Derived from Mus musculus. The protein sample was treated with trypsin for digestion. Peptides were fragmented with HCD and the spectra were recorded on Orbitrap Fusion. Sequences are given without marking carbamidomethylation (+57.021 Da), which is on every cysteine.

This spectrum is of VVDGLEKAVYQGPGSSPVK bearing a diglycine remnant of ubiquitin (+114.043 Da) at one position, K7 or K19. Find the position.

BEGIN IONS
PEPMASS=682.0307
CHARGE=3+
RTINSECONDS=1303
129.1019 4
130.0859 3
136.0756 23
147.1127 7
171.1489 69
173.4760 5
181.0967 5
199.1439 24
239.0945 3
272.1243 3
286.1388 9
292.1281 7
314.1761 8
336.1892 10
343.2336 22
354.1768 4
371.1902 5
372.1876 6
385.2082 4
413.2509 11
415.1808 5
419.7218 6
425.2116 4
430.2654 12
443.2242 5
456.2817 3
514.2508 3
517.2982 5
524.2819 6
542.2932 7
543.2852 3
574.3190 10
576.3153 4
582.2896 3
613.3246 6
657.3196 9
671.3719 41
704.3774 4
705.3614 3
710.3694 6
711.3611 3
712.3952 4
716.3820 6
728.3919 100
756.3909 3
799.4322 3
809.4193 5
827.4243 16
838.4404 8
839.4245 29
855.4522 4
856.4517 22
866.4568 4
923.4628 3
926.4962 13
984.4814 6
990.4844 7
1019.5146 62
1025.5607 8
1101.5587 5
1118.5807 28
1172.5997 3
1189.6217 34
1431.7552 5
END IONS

Modified at K7: VVDGLEK(+114.04)AVYQGPGSSPVK. K7 fits y7 at 671.3719, y8 at 728.3919 and y10 at 1019.5146; the alternative, K19, fails to.

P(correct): 99%
Interpreted peaks:
728.39	y8
171.15	a2
1019.51	y10
671.37	y7
1189.62	y12
839.42	y9-NH3
1118.58	y11
199.14	b2
136.08	immonium Y
343.23	y3
856.45	y9
926.50	b8
430.27	y4
413.25	internal-K(+114.04)AV
336.19	y7++
574.32	y6
286.14	internal-DGL
1025.56	b9
292.13	internal-YQ
147.11	y1
542.29	internal-GLEK(+114.04)
716.38	y13++
613.32	b6
372.19	internal-EK(+114.04)
419.72	b7-NH3++
1431.76	y13
443.22	internal-EK(+114.04)A
415.18	internal-DGLE
517.30	y5
371.19	b4
1101.56	y11-NH3
385.21	internal-VDGL
425.21	internal-EK(+114.04)A-H2O
129.10	y1-H2O
576.32	internal-K(+114.04)AVY
855.45	b7
354.18	internal-EK(+114.04)-H2O
272.12	internal-VDG
711.36	y8-NH3
130.09	y1-NH3
1172.60	y12-NH3
923.46	y17++